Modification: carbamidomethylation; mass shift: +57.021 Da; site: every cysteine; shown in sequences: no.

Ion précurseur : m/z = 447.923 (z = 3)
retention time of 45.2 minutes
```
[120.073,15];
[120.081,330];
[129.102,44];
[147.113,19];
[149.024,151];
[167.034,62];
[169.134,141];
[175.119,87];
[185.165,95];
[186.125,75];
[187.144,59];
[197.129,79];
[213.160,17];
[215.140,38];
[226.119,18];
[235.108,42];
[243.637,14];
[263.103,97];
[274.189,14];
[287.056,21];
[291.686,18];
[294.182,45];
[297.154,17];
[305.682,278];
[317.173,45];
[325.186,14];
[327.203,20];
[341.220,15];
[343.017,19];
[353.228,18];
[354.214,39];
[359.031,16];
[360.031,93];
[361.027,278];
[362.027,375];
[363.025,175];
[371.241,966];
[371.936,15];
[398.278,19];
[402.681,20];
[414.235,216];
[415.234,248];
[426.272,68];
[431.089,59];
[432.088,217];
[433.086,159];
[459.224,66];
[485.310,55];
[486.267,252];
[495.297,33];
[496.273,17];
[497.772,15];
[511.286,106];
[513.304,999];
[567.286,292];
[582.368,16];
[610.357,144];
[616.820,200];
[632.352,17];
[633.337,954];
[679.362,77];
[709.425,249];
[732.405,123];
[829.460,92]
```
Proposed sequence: DKAVVPVFN[Deamidated]PVR (confidence 99%)
Calculated mass: 1340.7452 Da | Backbone bonds with an ion: 8 of 11 | Protein match: PiggyBac transposable element-derived protein 1 (PGBD1, Q96JS3) | Location: 201-212 | Order taken from the database: D1-V4
Interpreted peaks: y1 +R at 175.119; y2 +V at 274.189; y3 +P at 371.241; y3(2+) at 186.125; y4 +N[Deamidated] at 486.267; y4(2+) at 243.637; y5 +F at 633.337; y5(2+) at 317.173; y6 +V at 732.405; y7 +P at 829.460; y7(2+) at 415.234; b4 at 414.235; b5 +V at 513.304; b6 +P at 610.357; b6(2+) at 305.682; b7 +V at 709.425; y3-18 at 353.228; y3-17 at 354.214; b2-18 at 226.119; b3-18 at 297.154; b5-18 at 495.297; b5-17 at 496.273; a5 at 485.310; int(VP-28) at 169.134; int(VP) at 197.129; int(FN[Deamidated]-28) at 235.108; int(FN[Deamidated]) at 263.103; int(KAVV) at 398.278; int(PVFN[Deamidated]) at 459.224; Imm-F at 120.081

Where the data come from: Sample organism: Homo sapiens. The protease here was trypsin. Fragmentation mode: HCD.